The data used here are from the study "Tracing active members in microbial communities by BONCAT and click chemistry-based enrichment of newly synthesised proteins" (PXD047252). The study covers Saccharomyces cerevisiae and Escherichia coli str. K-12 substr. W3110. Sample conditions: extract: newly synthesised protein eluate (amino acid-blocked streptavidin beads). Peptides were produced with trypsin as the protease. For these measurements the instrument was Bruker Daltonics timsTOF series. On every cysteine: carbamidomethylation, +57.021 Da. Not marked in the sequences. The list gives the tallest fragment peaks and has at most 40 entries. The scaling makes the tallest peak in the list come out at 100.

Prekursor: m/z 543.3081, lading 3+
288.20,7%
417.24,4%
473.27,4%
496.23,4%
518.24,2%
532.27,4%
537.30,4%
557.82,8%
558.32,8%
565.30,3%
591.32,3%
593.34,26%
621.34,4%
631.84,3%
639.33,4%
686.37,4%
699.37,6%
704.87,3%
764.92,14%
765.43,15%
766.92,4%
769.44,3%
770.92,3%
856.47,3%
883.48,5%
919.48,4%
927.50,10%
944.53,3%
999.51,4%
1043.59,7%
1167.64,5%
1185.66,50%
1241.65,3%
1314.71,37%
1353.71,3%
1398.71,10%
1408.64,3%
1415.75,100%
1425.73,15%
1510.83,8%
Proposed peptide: VLTEAAVAGKRDELR
ID confidence: very strong, 99%
PTMs: none
Formula: C69H122N22O23
Error: -1.7 ppm
Matched intensity: 76%
Bond coverage: 10 of 14
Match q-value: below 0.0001
Protein match: DNA-directed RNA polymerase subunit beta' (rpoC, P0A8T8)
Stretches of unproven order: A8-R11, L14-R15
Annotation:
1415.75,y13
1185.66,y11
1314.71,y12
593.34,y11^2+
765.43,y14^2+ 13C
764.92,y14^2+
927.50,y8-NH3
558.32,y10^2+ 13C
557.82,y10^2+
1510.83,y14-H2O
1043.59,y9
288.20,y2
417.24,y3
537.30,precursor-H2O^3+
532.27,y4
944.53,y8
856.47,y7-NH3